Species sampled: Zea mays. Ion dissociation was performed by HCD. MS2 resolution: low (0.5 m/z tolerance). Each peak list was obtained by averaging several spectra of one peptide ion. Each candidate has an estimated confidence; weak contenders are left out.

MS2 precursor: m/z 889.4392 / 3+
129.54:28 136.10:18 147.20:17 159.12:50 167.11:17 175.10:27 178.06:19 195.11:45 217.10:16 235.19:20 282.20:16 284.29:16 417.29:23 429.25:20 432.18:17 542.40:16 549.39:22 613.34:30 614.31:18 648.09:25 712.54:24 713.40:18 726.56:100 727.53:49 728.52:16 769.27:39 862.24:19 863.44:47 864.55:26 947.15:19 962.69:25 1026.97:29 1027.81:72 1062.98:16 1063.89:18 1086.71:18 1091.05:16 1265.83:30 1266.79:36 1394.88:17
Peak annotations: 175.10: y1 +R, 417.29: y3 +IE, 726.56: y6 +PLV, 863.44: y7 +H, 962.69: y8 +V, 1265.83: y11 +STD, 1394.88: y12 +Q[Deamidated], 1027.81: y18²⁺, 1062.98: y19²⁺ +A, 195.11: b2 +GH, 282.20: b3 +S, 429.25: b4 +M[Oxidation], 542.40: b5 +L, 613.34: b6 +A, 167.11: a2, 159.12: Imm-W, 727.53: y6+i, 864.55: y7+i
Likeliest peptide: GHSM[Oxidation]LAPFTAGWQ[Deamidated]STDVHPLVIER
Certainty: very strong
Not ruled out: none
Calculated monoisotopic mass: 2665.2959 Da; Cleavages seen: 12 of 23